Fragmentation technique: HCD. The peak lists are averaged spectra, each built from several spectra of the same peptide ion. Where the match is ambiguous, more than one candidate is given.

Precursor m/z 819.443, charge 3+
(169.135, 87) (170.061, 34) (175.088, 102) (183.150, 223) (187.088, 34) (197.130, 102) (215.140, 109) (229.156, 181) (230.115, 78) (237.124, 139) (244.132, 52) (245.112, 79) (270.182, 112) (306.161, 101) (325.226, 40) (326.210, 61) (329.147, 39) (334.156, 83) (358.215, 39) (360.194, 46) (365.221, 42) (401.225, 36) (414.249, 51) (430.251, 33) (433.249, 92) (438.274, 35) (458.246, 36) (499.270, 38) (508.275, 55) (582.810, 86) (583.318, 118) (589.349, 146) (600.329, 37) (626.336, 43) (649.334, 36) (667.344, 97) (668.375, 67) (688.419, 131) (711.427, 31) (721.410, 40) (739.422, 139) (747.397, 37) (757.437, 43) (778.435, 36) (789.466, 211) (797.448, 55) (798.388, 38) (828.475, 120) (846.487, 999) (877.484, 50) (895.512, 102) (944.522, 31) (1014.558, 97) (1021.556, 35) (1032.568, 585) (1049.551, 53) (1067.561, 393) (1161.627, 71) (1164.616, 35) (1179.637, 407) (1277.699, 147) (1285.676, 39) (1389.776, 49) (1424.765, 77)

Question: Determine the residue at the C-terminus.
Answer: Alanine, i.e. A.

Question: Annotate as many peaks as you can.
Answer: 169.135 -> PV-CO internal; 197.130 -> PV internal; 237.124 -> y2+; 270.182 -> b3+; 306.161 -> FW-CO internal; 329.147 -> GVGD internal; 334.156 -> FW internal; 358.215 -> PIF internal; 401.225 -> b4+; 414.249 -> GTVR internal; 430.251 -> a5+; 433.249 -> y4+; 438.274 -> PLAGV internal; 458.246 -> b5+; 508.275 -> y9-NH3++; 589.349 -> y5+; 688.419 -> y6+; 711.427 -> a8+; 721.410 -> b8-H2O+; 739.422 -> b8+; 778.435 -> b9-H2O+; 789.466 -> y7+; 828.475 -> y8-H2O+; 846.487 -> y8+; 895.512 -> b10+; 1014.558 -> y9-H2O+; 1032.568 -> y9+; 1049.551 -> b12-H2O+; 1067.561 -> b12+; 1161.627 -> y10-H2O+; 1164.616 -> b13+; 1179.637 -> y10+; 1277.699 -> b14+; 1389.776 -> y12+; 1424.765 -> b15+

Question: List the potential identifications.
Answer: VGLMGPLAGVGDPIFWGTVRPVFA
Estimated probability: 0.99
Alternatives: nothing close

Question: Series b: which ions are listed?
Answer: b3, b4, b5, b8, b10, b12, b13, b14 and b15.